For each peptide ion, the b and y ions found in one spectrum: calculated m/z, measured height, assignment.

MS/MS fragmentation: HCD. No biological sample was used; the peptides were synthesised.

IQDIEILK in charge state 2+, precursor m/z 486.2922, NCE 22
BEGIN PEAKS
#1 mz: 147.113 | rel_int: 0.050 | assignment: y1
#2 mz: 242.150 | rel_int: 0.420 | assignment: b2
#3 mz: 260.197 | rel_int: 0.040 | assignment: y2
#4 mz: 357.177 | rel_int: 0.060 | assignment: b3
#5 mz: 373.281 | rel_int: 0.030 | assignment: y3
#6 mz: 429.750 | rel_int: 0.130 | assignment: y7++
#7 mz: 502.324 | rel_int: 0.040 | assignment: y4
#8 mz: 599.304 | rel_int: 0.020 | assignment: b5
#9 mz: 615.408 | rel_int: 0.080 | assignment: y5
#10 mz: 712.388 | rel_int: 0.030 | assignment: b6
#11 mz: 730.435 | rel_int: 1.000 | assignment: y6
#12 mz: 858.493 | rel_int: 0.320 | assignment: y7
END PEAKS

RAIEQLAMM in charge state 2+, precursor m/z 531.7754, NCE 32
BEGIN PEAKS
#1 mz: 150.058 | rel_int: 0.310 | assignment: y1
#2 mz: 281.099 | rel_int: 0.290 | assignment: y2
#3 mz: 299.669 | rel_int: 0.120 | assignment: b5++
#4 mz: 341.230 | rel_int: 0.040 | assignment: b3
#5 mz: 356.211 | rel_int: 0.080 | assignment: b6++
#6 mz: 391.730 | rel_int: 0.040 | assignment: b7++
#7 mz: 470.272 | rel_int: 0.090 | assignment: b4
#8 mz: 598.331 | rel_int: 0.490 | assignment: b5
#9 mz: 711.415 | rel_int: 0.370 | assignment: b6
#10 mz: 782.452 | rel_int: 1.000 | assignment: b7
#11 mz: 913.492 | rel_int: 0.260 | assignment: b8
END PEAKS

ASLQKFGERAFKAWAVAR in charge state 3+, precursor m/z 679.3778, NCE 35
BEGIN PEAKS
#1 mz: 159.076 | rel_int: 0.110 | assignment: b2
#2 mz: 173.116 | rel_int: 0.010 | assignment: y3++
#3 mz: 175.119 | rel_int: 0.360 | assignment: y1
#4 mz: 246.156 | rel_int: 0.040 | assignment: y2
#5 mz: 272.160 | rel_int: 0.040 | assignment: b3
#6 mz: 345.224 | rel_int: 0.060 | assignment: y3
#7 mz: 400.219 | rel_int: 0.030 | assignment: b4
#8 mz: 416.262 | rel_int: 0.140 | assignment: y4
#9 mz: 474.774 | rel_int: 0.010 | assignment: y8++
#10 mz: 509.277 | rel_int: 0.020 | assignment: b9++
#11 mz: 588.343 | rel_int: 0.120 | assignment: y10++
#12 mz: 602.341 | rel_int: 0.200 | assignment: y5
#13 mz: 618.330 | rel_int: 0.030 | assignment: b11++
#14 mz: 652.865 | rel_int: 0.040 | assignment: y11++
#15 mz: 673.378 | rel_int: 0.320 | assignment: y6
#16 mz: 675.382 | rel_int: 0.030 | assignment: b6
#17 mz: 681.375 | rel_int: 0.420 | assignment: y12++
#18 mz: 682.378 | rel_int: 0.080 | assignment: b12++
#19 mz: 717.896 | rel_int: 0.020 | assignment: b13++
#20 mz: 754.910 | rel_int: 1.000 | assignment: y13++
#21 mz: 801.473 | rel_int: 0.090 | assignment: y7
#22 mz: 810.936 | rel_int: 0.110 | assignment: b14++
#23 mz: 818.957 | rel_int: 0.930 | assignment: y14++
#24 mz: 882.986 | rel_int: 0.600 | assignment: y15++
#25 mz: 931.507 | rel_int: 0.020 | assignment: b17++
#26 mz: 939.529 | rel_int: 0.150 | assignment: y16++
#27 mz: 948.541 | rel_int: 0.050 | assignment: y8
#28 mz: 983.044 | rel_int: 0.040 | assignment: y17++
#29 mz: 1019.578 | rel_int: 0.070 | assignment: y9
END PEAKS

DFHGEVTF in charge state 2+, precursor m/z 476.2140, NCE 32
BEGIN PEAKS
#1 mz: 166.086 | rel_int: 1.000 | assignment: y1
#2 mz: 267.134 | rel_int: 0.280 | assignment: y2
#3 mz: 293.616 | rel_int: 0.010 | assignment: b5++
#4 mz: 393.674 | rel_int: 0.040 | assignment: b7++
#5 mz: 400.162 | rel_int: 0.320 | assignment: b3
#6 mz: 457.183 | rel_int: 0.150 | assignment: b4
#7 mz: 586.226 | rel_int: 0.610 | assignment: b5
#8 mz: 685.294 | rel_int: 0.330 | assignment: b6
#9 mz: 786.342 | rel_int: 0.050 | assignment: b7
END PEAKS

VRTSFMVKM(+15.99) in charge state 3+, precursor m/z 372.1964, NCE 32
BEGIN PEAKS
#1 mz: 166.053 | rel_int: 0.382 | assignment: y1
#2 mz: 256.177 | rel_int: 0.164 | assignment: b2
#3 mz: 294.148 | rel_int: 1.000 | assignment: y2
#4 mz: 357.224 | rel_int: 0.091 | assignment: b3
#5 mz: 393.217 | rel_int: 0.563 | assignment: y3
#6 mz: 444.257 | rel_int: 0.964 | assignment: b4
#7 mz: 524.257 | rel_int: 0.273 | assignment: y4
#8 mz: 591.325 | rel_int: 0.655 | assignment: b5
#9 mz: 671.326 | rel_int: 0.018 | assignment: y5
#10 mz: 722.365 | rel_int: 0.073 | assignment: b6
END PEAKS

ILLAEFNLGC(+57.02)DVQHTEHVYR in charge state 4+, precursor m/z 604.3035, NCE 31
BEGIN PEAKS
#1 mz: 175.119 | rel_int: 0.090 | assignment: y1
#2 mz: 227.175 | rel_int: 0.450 | assignment: b2
#3 mz: 338.182 | rel_int: 0.070 | assignment: y2
#4 mz: 340.259 | rel_int: 0.060 | assignment: b3
#5 mz: 411.297 | rel_int: 0.020 | assignment: b4
#6 mz: 437.251 | rel_int: 0.040 | assignment: y3
#7 mz: 471.233 | rel_int: 0.050 | assignment: y7++
#8 mz: 481.886 | rel_int: 0.040 | assignment: y11+++
#9 mz: 500.893 | rel_int: 0.030 | assignment: y12+++
#10 mz: 535.262 | rel_int: 0.030 | assignment: y8++
#11 mz: 538.588 | rel_int: 0.030 | assignment: y13+++
#12 mz: 540.339 | rel_int: 0.030 | assignment: b5
#13 mz: 574.310 | rel_int: 0.130 | assignment: y4
#14 mz: 576.602 | rel_int: 0.020 | assignment: y14+++
#15 mz: 584.797 | rel_int: 0.090 | assignment: y9++
#16 mz: 625.625 | rel_int: 0.020 | assignment: y15+++
#17 mz: 642.310 | rel_int: 0.160 | assignment: y10++
#18 mz: 687.408 | rel_int: 0.020 | assignment: b6
#19 mz: 703.352 | rel_int: 0.070 | assignment: y5
#20 mz: 722.325 | rel_int: 0.200 | assignment: y11++
#21 mz: 730.013 | rel_int: 0.020 | assignment: y18+++
#22 mz: 750.836 | rel_int: 1.000 | assignment: y12++
#23 mz: 801.451 | rel_int: 0.060 | assignment: b7
#24 mz: 804.400 | rel_int: 0.120 | assignment: y6
#25 mz: 805.903 | rel_int: 0.020 | assignment: b14++
#26 mz: 807.378 | rel_int: 0.290 | assignment: y13++
#27 mz: 864.400 | rel_int: 0.210 | assignment: y14++
#28 mz: 937.934 | rel_int: 0.190 | assignment: y15++
#29 mz: 941.459 | rel_int: 0.150 | assignment: y7
#30 mz: 1002.455 | rel_int: 0.100 | assignment: y16++
#31 mz: 1037.974 | rel_int: 0.090 | assignment: y17++
#32 mz: 1069.517 | rel_int: 0.070 | assignment: y8
#33 mz: 1168.586 | rel_int: 0.020 | assignment: y9
END PEAKS

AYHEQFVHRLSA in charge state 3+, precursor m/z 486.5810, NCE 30
BEGIN PEAKS
#1 mz: 177.087 | rel_int: 0.061 | assignment: y2
#2 mz: 235.108 | rel_int: 0.071 | assignment: b2
#3 mz: 292.169 | rel_int: 0.273 | assignment: y5++
#4 mz: 315.138 | rel_int: 0.030 | assignment: b5++
#5 mz: 341.703 | rel_int: 0.071 | assignment: y6++
#6 mz: 372.167 | rel_int: 0.152 | assignment: b3
#7 mz: 388.672 | rel_int: 0.010 | assignment: b6++
#8 mz: 415.238 | rel_int: 0.040 | assignment: y7++
#9 mz: 446.272 | rel_int: 0.212 | assignment: y4
#10 mz: 479.267 | rel_int: 0.050 | assignment: y8++
#11 mz: 501.209 | rel_int: 0.081 | assignment: b4
#12 mz: 543.788 | rel_int: 0.232 | assignment: y9++
#13 mz: 583.331 | rel_int: 1.000 | assignment: y5
#14 mz: 584.786 | rel_int: 0.030 | assignment: b9++
#15 mz: 612.318 | rel_int: 0.899 | assignment: y10++
#16 mz: 629.268 | rel_int: 0.172 | assignment: b5
#17 mz: 682.399 | rel_int: 0.222 | assignment: y6
#18 mz: 693.849 | rel_int: 0.091 | assignment: y11++
#19 mz: 776.336 | rel_int: 0.192 | assignment: b6
#20 mz: 829.468 | rel_int: 0.131 | assignment: y7
#21 mz: 875.405 | rel_int: 0.030 | assignment: b7
#22 mz: 957.526 | rel_int: 0.121 | assignment: y8
#23 mz: 1086.569 | rel_int: 0.081 | assignment: y9
END PEAKS